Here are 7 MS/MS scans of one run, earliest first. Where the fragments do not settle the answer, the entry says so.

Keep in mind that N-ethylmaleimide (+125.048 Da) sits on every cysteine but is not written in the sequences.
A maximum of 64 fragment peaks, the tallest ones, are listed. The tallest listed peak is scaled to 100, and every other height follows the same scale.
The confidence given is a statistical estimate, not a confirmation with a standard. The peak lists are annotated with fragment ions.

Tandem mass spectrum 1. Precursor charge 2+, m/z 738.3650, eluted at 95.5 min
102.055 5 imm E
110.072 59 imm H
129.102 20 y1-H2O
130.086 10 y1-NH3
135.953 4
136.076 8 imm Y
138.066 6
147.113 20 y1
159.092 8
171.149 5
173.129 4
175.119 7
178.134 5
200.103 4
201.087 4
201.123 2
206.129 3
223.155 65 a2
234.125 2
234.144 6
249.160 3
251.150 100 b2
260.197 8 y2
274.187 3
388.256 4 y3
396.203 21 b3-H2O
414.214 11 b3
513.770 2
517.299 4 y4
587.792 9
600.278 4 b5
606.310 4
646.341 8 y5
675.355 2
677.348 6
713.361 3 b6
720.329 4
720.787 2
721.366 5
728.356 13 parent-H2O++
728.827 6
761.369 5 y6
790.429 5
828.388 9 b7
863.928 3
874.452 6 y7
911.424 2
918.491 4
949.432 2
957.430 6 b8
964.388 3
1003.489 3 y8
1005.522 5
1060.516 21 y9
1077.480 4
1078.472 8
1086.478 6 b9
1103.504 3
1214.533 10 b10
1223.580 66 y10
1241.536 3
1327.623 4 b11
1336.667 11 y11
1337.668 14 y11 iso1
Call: HLYGELDEEQIK via the M+2 peak, 0.99

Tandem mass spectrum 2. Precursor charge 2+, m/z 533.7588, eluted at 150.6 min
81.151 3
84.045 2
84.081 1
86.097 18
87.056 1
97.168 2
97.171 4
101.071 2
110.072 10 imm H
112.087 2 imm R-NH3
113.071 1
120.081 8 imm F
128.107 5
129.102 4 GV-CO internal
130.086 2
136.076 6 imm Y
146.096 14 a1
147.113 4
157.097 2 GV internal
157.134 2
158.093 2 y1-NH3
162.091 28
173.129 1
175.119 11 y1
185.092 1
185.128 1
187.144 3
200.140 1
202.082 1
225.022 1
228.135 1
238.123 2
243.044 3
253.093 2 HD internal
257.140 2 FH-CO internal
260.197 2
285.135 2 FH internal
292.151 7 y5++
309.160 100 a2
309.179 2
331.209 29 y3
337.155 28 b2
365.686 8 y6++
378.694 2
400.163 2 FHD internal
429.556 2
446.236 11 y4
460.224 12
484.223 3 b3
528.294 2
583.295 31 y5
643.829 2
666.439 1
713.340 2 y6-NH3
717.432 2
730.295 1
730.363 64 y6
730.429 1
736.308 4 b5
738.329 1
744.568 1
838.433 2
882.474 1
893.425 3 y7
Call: (+26.02)-FYFHDGVR, 0.75

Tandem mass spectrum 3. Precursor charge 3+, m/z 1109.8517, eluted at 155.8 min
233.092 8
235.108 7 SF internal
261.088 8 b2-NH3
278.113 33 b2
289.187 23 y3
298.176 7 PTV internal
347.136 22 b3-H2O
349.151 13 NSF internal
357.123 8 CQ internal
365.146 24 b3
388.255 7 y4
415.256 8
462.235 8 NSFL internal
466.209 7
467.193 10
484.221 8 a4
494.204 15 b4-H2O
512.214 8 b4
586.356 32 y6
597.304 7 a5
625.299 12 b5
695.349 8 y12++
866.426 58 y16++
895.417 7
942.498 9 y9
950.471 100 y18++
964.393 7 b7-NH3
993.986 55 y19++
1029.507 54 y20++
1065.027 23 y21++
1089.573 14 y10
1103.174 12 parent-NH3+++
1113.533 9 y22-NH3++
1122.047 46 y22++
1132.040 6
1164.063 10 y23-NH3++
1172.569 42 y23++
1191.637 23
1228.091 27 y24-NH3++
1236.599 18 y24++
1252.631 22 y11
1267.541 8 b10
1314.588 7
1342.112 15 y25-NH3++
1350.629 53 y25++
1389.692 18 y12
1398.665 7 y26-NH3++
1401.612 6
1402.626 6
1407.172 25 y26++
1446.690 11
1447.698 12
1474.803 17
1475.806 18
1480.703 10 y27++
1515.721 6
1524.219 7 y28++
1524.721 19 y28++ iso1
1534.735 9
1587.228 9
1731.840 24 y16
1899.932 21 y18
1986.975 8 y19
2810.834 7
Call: YNSFLCQTNAASPAPSSAHYFNQNPTVAAK via the M+3 peak, 0.99

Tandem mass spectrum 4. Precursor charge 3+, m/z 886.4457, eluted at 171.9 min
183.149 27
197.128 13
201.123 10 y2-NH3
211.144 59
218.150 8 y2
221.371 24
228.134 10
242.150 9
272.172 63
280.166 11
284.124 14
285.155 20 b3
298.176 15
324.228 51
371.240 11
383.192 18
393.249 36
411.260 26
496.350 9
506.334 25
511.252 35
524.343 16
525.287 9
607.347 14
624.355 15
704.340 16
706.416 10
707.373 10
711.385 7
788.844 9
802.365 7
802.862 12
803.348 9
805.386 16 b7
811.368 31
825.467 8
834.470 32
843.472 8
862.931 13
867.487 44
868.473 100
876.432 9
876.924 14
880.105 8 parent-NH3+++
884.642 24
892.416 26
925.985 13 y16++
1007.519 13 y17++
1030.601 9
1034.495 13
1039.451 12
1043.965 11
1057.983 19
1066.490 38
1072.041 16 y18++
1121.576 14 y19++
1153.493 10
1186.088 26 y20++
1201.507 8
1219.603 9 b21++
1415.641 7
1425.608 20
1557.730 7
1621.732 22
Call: NGIEVEYHQAILEDEELVRAEAK via the M+2 peak, 0.85

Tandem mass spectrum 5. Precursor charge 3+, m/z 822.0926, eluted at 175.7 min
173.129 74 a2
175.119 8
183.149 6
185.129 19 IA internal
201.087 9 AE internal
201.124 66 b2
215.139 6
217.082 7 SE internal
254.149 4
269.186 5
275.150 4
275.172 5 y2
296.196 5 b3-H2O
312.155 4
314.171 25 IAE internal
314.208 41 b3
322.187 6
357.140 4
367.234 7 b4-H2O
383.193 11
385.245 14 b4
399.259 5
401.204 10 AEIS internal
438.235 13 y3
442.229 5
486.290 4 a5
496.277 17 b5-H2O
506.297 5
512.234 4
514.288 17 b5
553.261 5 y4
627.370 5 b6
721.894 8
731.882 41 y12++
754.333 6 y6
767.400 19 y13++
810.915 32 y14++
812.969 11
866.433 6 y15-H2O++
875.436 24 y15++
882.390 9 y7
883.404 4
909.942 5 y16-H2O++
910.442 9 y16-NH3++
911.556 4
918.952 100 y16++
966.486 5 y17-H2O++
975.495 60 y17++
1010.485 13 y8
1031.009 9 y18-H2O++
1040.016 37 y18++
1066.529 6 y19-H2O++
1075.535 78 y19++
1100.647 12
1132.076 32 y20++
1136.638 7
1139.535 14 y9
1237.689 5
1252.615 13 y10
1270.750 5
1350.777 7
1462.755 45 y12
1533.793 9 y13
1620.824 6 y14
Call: SIIAEISESAPILEKQNSDYQK via the M+1 peak, 0.99

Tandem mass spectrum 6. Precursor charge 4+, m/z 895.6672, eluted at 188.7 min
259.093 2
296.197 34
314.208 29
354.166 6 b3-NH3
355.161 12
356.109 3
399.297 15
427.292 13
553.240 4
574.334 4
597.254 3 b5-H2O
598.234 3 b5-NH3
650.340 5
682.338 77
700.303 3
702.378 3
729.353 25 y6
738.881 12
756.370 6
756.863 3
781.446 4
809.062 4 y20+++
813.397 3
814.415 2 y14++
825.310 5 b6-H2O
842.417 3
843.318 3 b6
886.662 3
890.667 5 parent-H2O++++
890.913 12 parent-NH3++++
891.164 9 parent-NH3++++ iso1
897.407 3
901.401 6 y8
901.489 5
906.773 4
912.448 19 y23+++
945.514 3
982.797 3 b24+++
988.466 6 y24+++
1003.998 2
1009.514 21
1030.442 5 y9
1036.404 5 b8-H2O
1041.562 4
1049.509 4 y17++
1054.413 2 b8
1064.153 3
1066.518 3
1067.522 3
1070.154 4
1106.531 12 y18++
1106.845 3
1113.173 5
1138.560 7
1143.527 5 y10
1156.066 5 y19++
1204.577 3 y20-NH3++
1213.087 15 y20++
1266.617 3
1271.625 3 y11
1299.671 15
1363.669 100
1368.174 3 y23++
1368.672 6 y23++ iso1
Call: QLEEDCPNVNVNCLEDKIKLEGDPENVDR via the M+2 peak, 0.99

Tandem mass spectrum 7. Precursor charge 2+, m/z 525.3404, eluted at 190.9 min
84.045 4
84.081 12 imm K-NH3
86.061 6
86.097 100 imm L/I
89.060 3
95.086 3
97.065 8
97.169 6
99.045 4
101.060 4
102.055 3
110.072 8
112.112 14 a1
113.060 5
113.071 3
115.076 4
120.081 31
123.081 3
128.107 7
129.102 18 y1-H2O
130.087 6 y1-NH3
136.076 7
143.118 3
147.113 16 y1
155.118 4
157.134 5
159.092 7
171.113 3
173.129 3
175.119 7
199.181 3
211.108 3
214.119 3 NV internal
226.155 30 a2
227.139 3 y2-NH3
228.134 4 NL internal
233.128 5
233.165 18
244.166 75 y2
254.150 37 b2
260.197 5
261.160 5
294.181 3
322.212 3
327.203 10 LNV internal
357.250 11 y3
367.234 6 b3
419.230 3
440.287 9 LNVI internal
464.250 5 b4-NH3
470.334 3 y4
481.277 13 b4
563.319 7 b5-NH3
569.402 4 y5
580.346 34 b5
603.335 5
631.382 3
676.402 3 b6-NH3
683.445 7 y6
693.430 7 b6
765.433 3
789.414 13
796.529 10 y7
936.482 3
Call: (+26.02)-LNLNVIIPK, 0.90

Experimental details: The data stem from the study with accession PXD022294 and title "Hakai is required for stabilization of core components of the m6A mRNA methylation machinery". The sample was taken from Drosophila melanogaster. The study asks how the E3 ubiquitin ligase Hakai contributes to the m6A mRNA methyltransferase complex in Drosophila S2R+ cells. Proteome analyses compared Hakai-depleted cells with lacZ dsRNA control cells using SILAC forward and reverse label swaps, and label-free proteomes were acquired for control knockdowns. Sample conditions: strain: S2R+; material: cells; genotype: control knockdown (lacZ dsRNA). Peptides were generated by digestion with trypsin. Precursors were fragmented using HCD; instrument: Q Exactive Plus.